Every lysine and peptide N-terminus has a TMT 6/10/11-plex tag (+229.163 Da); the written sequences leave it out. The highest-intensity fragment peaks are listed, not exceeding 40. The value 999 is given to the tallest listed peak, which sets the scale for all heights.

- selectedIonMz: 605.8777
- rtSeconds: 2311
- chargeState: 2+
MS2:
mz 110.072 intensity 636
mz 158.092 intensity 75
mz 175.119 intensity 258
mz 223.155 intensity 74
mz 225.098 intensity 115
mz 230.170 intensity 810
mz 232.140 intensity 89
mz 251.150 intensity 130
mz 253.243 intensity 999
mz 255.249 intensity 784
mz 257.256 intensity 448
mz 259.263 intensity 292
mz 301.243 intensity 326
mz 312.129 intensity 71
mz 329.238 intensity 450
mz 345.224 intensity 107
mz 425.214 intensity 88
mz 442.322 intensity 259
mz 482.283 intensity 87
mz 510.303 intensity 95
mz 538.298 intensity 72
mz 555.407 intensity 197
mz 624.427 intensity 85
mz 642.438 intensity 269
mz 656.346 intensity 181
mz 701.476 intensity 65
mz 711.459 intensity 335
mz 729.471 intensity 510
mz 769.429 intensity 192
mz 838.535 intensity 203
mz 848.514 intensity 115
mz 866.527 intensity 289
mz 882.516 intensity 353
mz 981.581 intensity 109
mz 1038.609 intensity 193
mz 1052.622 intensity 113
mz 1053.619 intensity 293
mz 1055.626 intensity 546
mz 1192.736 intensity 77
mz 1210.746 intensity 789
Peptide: VILSSHLGR 99%
PTMs: only the fixed ones
Calculated monoisotopic mass: 1209.7396 Da
Precursor mass error: +1.0 ppm
Matched intensity: 64%
Bonds covered: 8 of 8
Residues the ladder does not order: none
Identified fragments: 175.119 (y1); 232.140 (y2); 345.224 (y3); 482.283 (y4); 656.346 (y6); 769.429 (y7); 882.516 (y8); 329.238 (b1); 442.322 (b2); 555.407 (b3); 642.438 (b4); 729.471 (b5); 866.527 (b6); 158.092 (y1-NH3); 624.427 (b4-H2O); 711.459 (b5-H2O); 848.514 (b6-H2O); 301.243 (a1); 701.476 (a5); 838.535 (a6); 1210.746 (precursor); 223.155 (internal HL-CO); 225.098 (internal SH); 251.150 (internal HL); 312.129 (internal SSH); 425.214 (internal LSSH); 110.072 (imm(H)); 230.170 (intact tag)

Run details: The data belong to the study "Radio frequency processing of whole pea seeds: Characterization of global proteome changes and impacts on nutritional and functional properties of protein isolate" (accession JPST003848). In terms of species, the sample is from Lathyrus oleraceus subsp. oleraceus. Experimental condition: material: seed protein isolate. For digestion, trypsin was used. Analysis was carried out on Q Exactive.